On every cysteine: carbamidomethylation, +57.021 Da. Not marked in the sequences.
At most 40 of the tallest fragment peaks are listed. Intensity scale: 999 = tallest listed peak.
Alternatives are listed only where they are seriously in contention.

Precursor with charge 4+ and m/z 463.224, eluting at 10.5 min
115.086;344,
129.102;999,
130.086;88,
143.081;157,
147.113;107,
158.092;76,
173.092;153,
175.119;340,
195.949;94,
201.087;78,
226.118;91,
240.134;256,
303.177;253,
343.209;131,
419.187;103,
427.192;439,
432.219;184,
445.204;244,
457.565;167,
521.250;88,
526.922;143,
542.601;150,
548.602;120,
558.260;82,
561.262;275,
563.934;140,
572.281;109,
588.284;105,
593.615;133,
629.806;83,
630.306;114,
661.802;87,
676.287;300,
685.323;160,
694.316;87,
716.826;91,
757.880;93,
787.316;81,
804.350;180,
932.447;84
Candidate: AAEKQM(ox)KDKQDEEQR, probability 99%
Explained intensity: 47%; Protein: Calreticulin (CALR, P27797); Location: 352-366; Residues whose order the peaks leave open: K4-Q5, K7-D8
Peaks accounted for: 175.119 y1 | 303.177 y2 | 432.219 y3 | 561.262 y4 | 676.287 y5 | 804.350 y6 | 932.447 y7 | 588.284 y9 2+ | 661.802 y10 2+ | 526.922 y12 3+ | 593.615 y14 3+ | 143.081 b2 | 158.092 y1-NH3 | 787.316 y6-NH3 | 629.806 y10-CH4SO 2+ | 716.826 y11-H2O 2+ | 115.086 a2 | 173.092 internal AE-CO | 201.087 internal AE | 630.306 y10-CH4SO 2+ 13C

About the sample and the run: Sample species: Homo sapiens. The sample: clinical group: histologically normal; time: adult; material: frontal cortex; extract: basic reversed-phase peptide fractionation; method: basic reversed-phase fractionation, LTQ Orbitrap Elite; fraction: 01. The protease used was trypsin. Fragmentation technique: HCD.